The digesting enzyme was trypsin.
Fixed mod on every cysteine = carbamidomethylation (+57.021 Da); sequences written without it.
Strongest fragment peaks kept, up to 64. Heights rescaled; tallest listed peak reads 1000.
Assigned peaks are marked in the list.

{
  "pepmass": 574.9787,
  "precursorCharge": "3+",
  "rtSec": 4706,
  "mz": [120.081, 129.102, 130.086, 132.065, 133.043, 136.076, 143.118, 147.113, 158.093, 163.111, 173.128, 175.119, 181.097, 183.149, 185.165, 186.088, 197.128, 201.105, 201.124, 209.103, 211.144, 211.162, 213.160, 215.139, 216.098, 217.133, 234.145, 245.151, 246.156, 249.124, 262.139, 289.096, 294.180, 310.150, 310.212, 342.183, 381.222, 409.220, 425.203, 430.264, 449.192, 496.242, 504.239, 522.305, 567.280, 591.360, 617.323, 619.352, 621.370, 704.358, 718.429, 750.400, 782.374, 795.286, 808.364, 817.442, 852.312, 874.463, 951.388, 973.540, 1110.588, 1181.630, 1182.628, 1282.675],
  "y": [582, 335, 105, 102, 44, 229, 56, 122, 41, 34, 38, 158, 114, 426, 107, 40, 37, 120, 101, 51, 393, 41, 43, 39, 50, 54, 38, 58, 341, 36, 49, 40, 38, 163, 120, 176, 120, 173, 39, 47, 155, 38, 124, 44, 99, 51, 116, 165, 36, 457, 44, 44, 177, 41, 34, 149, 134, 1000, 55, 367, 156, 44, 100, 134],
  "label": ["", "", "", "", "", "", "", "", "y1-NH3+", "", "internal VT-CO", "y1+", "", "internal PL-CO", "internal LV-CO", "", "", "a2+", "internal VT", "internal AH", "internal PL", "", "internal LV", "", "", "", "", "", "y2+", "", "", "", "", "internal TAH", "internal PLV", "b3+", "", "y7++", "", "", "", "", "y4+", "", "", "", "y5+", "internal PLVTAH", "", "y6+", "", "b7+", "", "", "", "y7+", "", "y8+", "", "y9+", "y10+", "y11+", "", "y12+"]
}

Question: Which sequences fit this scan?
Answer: MPLVTAHVGISLEEAR
Certainty: 0.99
Other candidates: none in contention

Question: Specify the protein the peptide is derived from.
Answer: Inosine-5'-monophosphate dehydrogenase (guaB, A0AB36S0C8, Helicobacter pylori), residues 155 to 170.

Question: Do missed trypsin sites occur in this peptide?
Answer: The peptide contains none.